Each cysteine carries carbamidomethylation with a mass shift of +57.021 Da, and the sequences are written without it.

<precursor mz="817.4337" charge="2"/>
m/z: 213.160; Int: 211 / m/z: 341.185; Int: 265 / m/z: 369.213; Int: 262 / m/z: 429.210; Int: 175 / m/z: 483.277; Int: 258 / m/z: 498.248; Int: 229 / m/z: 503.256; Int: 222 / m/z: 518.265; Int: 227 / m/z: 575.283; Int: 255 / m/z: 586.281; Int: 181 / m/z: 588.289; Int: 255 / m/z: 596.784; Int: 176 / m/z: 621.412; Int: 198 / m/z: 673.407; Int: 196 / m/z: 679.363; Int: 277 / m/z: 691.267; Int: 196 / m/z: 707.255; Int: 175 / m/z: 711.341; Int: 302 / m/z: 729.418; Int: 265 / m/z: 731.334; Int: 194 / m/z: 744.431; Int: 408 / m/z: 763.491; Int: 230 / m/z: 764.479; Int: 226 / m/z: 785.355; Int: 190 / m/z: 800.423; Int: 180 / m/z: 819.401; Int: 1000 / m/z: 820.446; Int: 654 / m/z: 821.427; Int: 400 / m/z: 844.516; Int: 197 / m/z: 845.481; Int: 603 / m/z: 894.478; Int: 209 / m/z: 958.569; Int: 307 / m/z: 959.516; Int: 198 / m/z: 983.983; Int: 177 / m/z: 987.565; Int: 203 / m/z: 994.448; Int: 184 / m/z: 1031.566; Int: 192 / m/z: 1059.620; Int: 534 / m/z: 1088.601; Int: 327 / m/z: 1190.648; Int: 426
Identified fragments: 673.407 [y7], 744.431 [y8], 845.481 [y9], 958.569 [y10], 1059.620 [y11], 1190.648 [y12]
Call: SAGDIMTLTAAAATALR [90%]
Elemental formula: C68H120N20O24S
Calculated monoisotopic mass: 1632.8505 Da
Precursor error: +1.4 ppm
Bond coverage: 6 of 16
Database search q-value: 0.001

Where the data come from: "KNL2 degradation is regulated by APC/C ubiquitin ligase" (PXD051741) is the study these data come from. Sample origin: Arabidopsis thaliana. The sample: extract: IgG bead affinity purification, in-gel tryptic digest. The digestion used trypsin. The measurements were made on maXis.